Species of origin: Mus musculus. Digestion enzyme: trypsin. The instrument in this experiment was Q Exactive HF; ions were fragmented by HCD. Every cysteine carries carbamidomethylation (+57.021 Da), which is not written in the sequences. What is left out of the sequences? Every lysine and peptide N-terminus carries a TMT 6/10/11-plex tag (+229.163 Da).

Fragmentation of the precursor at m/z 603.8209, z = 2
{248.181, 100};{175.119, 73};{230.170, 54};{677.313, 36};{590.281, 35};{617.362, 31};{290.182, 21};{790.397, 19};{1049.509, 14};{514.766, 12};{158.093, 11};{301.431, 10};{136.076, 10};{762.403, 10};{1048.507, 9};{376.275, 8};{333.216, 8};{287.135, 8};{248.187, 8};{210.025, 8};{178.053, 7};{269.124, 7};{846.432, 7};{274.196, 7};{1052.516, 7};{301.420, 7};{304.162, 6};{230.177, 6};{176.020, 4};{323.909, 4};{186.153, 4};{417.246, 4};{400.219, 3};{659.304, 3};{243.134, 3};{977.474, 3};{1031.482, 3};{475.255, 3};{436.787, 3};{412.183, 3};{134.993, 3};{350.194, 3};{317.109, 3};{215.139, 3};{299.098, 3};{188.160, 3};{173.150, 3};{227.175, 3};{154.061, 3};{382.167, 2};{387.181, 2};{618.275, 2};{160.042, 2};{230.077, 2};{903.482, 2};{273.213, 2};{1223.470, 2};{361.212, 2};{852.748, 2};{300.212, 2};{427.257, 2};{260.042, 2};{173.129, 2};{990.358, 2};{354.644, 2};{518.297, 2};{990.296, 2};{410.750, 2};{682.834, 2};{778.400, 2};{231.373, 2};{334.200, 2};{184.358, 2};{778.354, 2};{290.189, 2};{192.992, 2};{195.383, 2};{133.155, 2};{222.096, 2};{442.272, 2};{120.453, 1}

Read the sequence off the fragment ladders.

Neutral mass 1205.627 Da (precursor m/z 603.8209, 2+).

y ladder, read from the C-terminal end, beginning with water plus a proton (19.018):
y1 175.119: +156.101 = R
y2 304.162: +129.043 = E
y3 417.246: +113.084 = L/I
y5 617.362: +200.116 = perhaps L/I + S, or T + V (order unknown)
y7 846.432: +229.070 = perhaps D + N (order unknown)
MH+ exceeds the last y ion by 360.20, corresponding to M with the terminal +229.16

b-ion series, N-terminus onward, starting at 1.007 (a proton):
b1 361.212: +360.205 = M with the terminal +229.16
b2 475.255: +114.043 = N
b3 590.281: +115.026 = D
b4 677.313: +87.032 = S
b5 790.397: +113.084 = L/I
b6 903.482: +113.085 = L/I
Beyond the last b ion, up to the whole peptide (MH+, less water): 285.14 = perhaps E + R, or V + W (order unknown)

MNDSLLER is the matched peptide, and its calculated mass is 1205.628 Da. Caveat: nothing in these steps tells L from I.

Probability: 99%
Fragment assignments:
mz,ion
175.119,y1
304.162,y2
417.246,y3
617.362,y5
846.432,y7
361.212,b1
475.255,b2
590.281,b3
677.313,b4
790.397,b5
903.482,b6
158.093,y1-17
287.135,y2-17
400.219,y3-17
659.304,b4-18
333.216,a1
762.403,a5
299.098,int NDS-18
317.109,int NDS
230.170,whole tag